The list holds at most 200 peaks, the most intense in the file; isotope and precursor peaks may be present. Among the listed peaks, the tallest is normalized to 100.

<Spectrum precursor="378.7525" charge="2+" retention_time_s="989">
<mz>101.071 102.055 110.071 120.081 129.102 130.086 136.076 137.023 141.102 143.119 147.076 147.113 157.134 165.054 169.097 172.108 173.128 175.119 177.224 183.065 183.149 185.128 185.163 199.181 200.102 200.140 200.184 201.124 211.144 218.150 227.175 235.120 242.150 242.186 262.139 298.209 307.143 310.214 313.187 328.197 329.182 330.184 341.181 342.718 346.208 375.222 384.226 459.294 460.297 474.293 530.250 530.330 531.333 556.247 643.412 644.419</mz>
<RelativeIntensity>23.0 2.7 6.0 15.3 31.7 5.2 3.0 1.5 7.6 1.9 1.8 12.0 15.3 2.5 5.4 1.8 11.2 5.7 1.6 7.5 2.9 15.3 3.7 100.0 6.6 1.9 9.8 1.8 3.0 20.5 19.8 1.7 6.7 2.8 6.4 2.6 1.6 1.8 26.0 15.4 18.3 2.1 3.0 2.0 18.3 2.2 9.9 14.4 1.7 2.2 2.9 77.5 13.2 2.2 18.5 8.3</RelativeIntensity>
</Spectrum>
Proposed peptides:
- LLAIQAK 99%
Calculated monoisotopic mass: 755.4905 Da
Mass error: -0.1 ppm
Explained intensity: 82%
Protein match: Tyrosine-protein kinase BAZ1B (BAZ1B, Q9UIG0)
Protein's organism: Homo sapiens
Measured neutral mass: 755.490 Da
Residues whose order the peaks leave open: none
Peak labels:
Q immonium	101.071
y1-H2O+	129.102
y1-NH3+	130.086
y1+	147.113
int LA-CO	157.134
int QA-CO	172.108
int LA	185.128
a2+	199.181
int QA	200.102
y2-H2O+	200.140
a2+ isotope	200.184
y2-NH3+	201.124
y2+	218.150
b2+	227.175
int IQ	242.150
b3+	298.209
int AIQ	313.187
y3-H2O+	328.197
y3-NH3+	329.182
y3-NH3+ isotope	330.184
y3+	346.208
int AIQA	384.226
y4+	459.294
y4+ isotope	460.297
y5+	530.330
y5+ isotope	531.333
y6+	643.412
y6+ isotope	644.419

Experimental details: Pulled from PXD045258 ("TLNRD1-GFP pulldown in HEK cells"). The specimen is from Homo sapiens. The sample: strain: HEK293T; material: cell lysate; genotype: transient expression of GFP-TLNRD1; treatment: GFP-TLNRD1 bait; medium: DMEM with 10% fetal bovine serum; extract: GFP-Trap pulldown. For digestion, trypsin was used. Mass spectrometer: Orbitrap Fusion Lumos. Fragmentation method: HCD.